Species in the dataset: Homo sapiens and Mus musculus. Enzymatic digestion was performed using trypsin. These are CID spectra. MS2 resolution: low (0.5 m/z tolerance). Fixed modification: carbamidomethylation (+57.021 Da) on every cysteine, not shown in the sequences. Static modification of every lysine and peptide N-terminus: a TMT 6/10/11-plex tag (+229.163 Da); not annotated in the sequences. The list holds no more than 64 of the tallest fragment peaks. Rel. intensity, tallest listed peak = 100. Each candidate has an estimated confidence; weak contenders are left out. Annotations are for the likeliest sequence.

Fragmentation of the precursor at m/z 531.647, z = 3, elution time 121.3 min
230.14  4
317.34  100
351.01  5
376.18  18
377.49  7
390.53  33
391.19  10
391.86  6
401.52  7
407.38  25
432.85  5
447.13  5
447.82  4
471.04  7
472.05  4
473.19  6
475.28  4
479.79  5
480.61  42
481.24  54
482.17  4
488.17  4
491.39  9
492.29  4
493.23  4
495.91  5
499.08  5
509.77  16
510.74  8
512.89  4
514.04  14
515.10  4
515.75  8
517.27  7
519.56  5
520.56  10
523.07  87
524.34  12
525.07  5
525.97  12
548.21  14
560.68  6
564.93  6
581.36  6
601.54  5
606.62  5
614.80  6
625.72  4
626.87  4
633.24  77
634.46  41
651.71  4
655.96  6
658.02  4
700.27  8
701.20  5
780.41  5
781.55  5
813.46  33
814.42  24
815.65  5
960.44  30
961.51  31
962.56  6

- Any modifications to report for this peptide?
  No modifications to list.

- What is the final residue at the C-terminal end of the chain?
  Lysine, i.e. K.

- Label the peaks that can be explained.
  376.18: y1 +K | 633.24: y3 +PC | 317.34: y3^2 | 780.41: y4 +F | 390.53: y4^2 | 447.13: y5^2 +L | 700.27: b5 | 813.46: b6 +L | 407.38: b6^2 | 960.44: b7 +F | 481.24: b7^2

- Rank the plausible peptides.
  VANSVLFPCK, near certain, 98%

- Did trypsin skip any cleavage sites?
  The peptide contains none.